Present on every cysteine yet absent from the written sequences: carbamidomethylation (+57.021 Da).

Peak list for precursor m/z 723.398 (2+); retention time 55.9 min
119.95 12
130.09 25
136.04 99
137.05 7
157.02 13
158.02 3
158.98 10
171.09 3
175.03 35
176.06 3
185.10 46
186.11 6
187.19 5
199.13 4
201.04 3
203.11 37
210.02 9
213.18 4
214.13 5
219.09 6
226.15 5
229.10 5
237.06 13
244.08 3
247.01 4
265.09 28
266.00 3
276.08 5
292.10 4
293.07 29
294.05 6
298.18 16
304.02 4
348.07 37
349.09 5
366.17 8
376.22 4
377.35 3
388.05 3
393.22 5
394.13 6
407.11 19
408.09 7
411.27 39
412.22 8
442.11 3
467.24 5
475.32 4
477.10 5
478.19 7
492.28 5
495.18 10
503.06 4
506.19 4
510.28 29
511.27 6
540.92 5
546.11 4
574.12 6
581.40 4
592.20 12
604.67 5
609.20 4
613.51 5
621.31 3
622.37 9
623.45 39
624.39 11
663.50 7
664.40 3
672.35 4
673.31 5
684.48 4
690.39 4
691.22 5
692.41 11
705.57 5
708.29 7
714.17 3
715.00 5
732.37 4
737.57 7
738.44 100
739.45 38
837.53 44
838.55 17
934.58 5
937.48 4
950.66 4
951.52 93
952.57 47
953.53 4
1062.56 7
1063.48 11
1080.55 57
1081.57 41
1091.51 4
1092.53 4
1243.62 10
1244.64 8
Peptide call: TTYENVDLVLIR[Label:13C(6)15N(4)] - 99%
Mods: a heavy SILAC label on R12 | Monoisotopic mass: 1444.7801 Da | Matched intensity: 69% | Bond coverage: 10 of 11 | Taxon: Saccharomyces cerevisiae | Residues whose order the peaks leave open: none
Assignments:
136.04,imm. Y
175.03,a2
185.10,y1
203.11,b2
298.18,y2
348.07,b3-18
366.17,b3
393.22,y3-18
411.27,y3
412.22,y3 isotope
467.24,a4
477.10,b4-18
495.18,b4
510.28,y4
511.27,y4 isotope
592.20,b5-17
609.20,b5
622.37,y10(2+)
623.45,y5
624.39,y5 isotope
691.22,b6-17
708.29,b6
738.44,y6
739.45,y6 isotope
837.53,y7
838.55,y7 isotope
934.58,y8-17
951.52,y8
952.57,y8 isotope
1062.56,y9-18
1063.48,y9-17
1080.55,y9
1081.57,y9 isotope
1243.62,y10

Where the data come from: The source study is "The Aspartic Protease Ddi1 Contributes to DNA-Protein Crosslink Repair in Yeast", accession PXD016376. This sample is of Saccharomyces cerevisiae origin. Experimental condition: material: chromatin fraction. Protein cleavage by trypsin. The measurements used Orbitrap Fusion as the mass spectrometer and HCD for fragmentation. Fragments were measured at unit resolution, so match them within 0.5 m/z.